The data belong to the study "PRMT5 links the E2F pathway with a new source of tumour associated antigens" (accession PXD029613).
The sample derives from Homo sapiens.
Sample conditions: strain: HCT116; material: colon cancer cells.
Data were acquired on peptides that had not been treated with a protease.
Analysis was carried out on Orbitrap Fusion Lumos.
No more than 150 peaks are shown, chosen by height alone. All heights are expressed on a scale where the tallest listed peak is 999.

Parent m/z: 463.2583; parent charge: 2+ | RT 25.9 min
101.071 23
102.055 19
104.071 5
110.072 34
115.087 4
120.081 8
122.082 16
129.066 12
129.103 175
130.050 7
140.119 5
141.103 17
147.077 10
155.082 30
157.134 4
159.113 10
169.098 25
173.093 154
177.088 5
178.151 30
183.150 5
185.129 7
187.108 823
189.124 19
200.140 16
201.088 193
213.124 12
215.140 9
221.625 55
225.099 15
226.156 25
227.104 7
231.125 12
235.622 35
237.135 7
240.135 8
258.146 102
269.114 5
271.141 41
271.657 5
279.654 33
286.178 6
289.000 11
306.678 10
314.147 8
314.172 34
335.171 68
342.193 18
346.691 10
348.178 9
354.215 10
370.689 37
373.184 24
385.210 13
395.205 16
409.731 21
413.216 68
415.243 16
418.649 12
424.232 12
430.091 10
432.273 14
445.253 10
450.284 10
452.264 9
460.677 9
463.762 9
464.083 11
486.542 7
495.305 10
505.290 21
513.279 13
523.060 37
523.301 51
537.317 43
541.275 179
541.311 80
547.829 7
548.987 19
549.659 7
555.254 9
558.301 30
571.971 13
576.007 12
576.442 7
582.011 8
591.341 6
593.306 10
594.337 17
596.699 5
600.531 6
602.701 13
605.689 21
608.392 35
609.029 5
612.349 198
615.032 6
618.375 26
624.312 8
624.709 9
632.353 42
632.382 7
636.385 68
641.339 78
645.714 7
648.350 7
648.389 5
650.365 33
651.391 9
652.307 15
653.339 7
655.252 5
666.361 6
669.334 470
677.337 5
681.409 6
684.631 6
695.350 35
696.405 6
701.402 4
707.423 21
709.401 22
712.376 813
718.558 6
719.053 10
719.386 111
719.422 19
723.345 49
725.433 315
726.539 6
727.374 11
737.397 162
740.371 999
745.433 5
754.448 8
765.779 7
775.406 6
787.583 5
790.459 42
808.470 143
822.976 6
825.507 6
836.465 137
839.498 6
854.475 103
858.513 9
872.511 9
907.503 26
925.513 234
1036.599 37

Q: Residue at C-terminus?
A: The residue is alanine (A).

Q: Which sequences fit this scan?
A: AEIAKHSVA
Certainty: 99%

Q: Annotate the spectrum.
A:
mz,ion
189.124,y2
413.216,y4
541.311,y5
612.349,y6
306.678,y6^2
725.433,y7
854.475,y8
201.088,b2
314.172,b3
385.210,b4
650.365,b6
737.397,b7
836.465,b8
258.146,y3-H2O
395.205,y4-H2O
523.301,y5-H2O
594.337,y6-H2O
707.423,y7-H2O
354.215,y7-H2O^2
632.353,b6-H2O
719.386,b7-H2O
409.731,b8-H2O^2
173.093,a2
286.178,a3
709.401,a7
808.470,a8
925.513,precursor
424.232,int(AKHS)
450.284,int(IAKH)
452.264,int(KHSV)
102.055,Imm-E
110.072,Imm-H

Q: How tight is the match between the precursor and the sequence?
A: The error is -0.9 ppm, given a calculated m/z of 463.2587.

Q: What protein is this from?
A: Tetratricopeptide repeat protein 21B (TTC21B, Q7Z4L5), residues 888 to 896.

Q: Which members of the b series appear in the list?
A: b2, b3, b4, b6, b7 and b8.

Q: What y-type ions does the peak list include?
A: y2, y4, y5, y6, y7 and y8.